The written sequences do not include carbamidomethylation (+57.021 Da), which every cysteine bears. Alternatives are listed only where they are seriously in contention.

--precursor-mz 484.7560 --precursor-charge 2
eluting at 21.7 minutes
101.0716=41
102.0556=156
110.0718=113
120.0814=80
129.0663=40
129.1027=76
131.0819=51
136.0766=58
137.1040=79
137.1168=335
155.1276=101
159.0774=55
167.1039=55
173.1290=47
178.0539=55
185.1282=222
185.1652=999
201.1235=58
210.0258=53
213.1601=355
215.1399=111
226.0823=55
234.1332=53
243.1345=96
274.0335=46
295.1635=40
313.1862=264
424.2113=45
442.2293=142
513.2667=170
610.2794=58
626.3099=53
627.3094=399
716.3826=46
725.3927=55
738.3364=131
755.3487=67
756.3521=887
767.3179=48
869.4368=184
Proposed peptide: VLENAEGAR[+10.0083]
Confidence: near certain, 99%
Other candidates: n/a
Elemental formula: C33[13C]6H67N9[15N]4O15
Monoisotopic mass: 967.4962 Da
Precursor error: +1.3 ppm
Bond coverage: 7 of 8
Stretches of unproven order: G7-A8
Matched peaks: [(101.0716, "GA-CO internal"), (102.0556, "immonium E"), (129.0663, "GA internal"), (185.1282, "y1"), (185.1652, "a2"), (213.1601, "b2"), (215.1399, "LE-CO internal"), (243.1345, "LE internal"), (313.1862, "y3"), (442.2293, "y4"), (513.2667, "y5"), (610.2794, "y6-NH3"), (627.3094, "y6"), (738.3364, "y7-H2O"), (756.3521, "y7"), (869.4368, "y8")]

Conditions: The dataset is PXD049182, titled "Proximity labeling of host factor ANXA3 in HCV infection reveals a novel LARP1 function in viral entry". SILAC-labeled Huh7.5 cells, biotin labeling, streptavidin pull-down of mixed light/heavy lysates, SDS-PAGE and in-gel trypsin digestion; nanoAcquity C18 60 min gradient, Q Exactive DDA top15 HCD. The sample: organism: Homo sapiens; hepatitis C virus; strain: Huh7.5; material: cell lysate streptavidin pull-down; extract: biotinylated proteins, streptavidin enrichment, in-gel trypsin digest. Digestion protease: trypsin. MS/MS on Q Exactive, fragmentation by HCD.